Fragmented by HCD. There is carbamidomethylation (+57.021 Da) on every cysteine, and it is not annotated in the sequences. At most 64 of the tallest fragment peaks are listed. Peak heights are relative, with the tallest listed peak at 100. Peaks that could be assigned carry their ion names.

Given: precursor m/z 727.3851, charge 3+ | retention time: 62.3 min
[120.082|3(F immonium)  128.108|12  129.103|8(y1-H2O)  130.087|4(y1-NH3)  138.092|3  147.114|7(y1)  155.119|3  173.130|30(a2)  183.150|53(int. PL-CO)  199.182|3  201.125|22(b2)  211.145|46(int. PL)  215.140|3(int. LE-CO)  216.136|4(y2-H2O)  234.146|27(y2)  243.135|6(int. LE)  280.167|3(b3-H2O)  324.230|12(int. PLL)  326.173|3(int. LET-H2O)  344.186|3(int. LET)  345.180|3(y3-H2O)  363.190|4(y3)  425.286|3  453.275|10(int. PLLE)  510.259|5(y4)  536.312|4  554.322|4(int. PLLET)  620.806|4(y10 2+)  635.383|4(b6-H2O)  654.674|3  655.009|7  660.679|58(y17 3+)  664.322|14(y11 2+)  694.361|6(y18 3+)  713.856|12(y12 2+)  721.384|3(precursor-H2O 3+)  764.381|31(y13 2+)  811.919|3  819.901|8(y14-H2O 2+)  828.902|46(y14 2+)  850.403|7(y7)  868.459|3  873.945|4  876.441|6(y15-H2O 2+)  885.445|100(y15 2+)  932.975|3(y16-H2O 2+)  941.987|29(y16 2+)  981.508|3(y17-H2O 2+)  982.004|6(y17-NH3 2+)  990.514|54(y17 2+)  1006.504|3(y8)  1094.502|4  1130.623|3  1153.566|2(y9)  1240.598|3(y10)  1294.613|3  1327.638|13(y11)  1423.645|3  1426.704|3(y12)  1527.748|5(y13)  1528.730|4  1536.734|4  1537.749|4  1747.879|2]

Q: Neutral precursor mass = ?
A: The calculation (m/z − 1.00728) × 3 returns 2179.133 Da.

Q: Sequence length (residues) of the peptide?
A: It contains 19 residues.

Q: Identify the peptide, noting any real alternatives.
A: VTPLLETVSSFRPNEFESK
Conf.: 0.99
Next best: none